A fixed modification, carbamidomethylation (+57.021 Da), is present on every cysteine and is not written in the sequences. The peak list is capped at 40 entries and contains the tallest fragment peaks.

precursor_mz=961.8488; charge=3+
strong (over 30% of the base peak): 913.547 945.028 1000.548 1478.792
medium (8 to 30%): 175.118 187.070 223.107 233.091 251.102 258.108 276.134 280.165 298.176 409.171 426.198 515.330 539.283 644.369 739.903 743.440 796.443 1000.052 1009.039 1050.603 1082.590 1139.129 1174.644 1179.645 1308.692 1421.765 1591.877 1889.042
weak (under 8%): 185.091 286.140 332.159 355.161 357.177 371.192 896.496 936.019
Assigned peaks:
mz,ion
175.118,y1
185.091,internal-PS
187.070,internal-GE
223.107,a2
233.091,b2-H2O
251.102,b2
258.108,internal-EQ
276.134,internal-FQ
280.165,internal-PSI-H2O
286.140,internal-VGE
298.176,internal-PSI
332.159,b3-H2O
357.177,internal-VEQ
371.192,internal-EQL
515.330,y4
644.369,y5
739.903,y13^2
743.440,y6
796.443,y14^2
896.496,y16^2
913.547,y8
936.019,y17-H2O^2
945.028,y17^2
1000.052,y18-H2O^2
1000.548,y18-NH3^2
1050.603,y9
1082.590,y19^2
1139.129,y20^2
1174.644,y21^2
1179.645,y10
1308.692,y11
1421.765,y12
1478.792,y13
1591.877,y14
1889.042,y17
Possible peptides: {"YSVGEALFQPSILGLEEHGIVEQLVR": "firm, 99%"}
Chemical formula: C131H207N33O40 | Calculated monoisotopic mass: 2882.5178 Da | Mass error: +2.3 ppm | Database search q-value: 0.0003

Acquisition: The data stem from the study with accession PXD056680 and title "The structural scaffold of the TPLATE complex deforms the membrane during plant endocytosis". Taxon: Arabidopsis thaliana. Digestion enzyme: trypsin.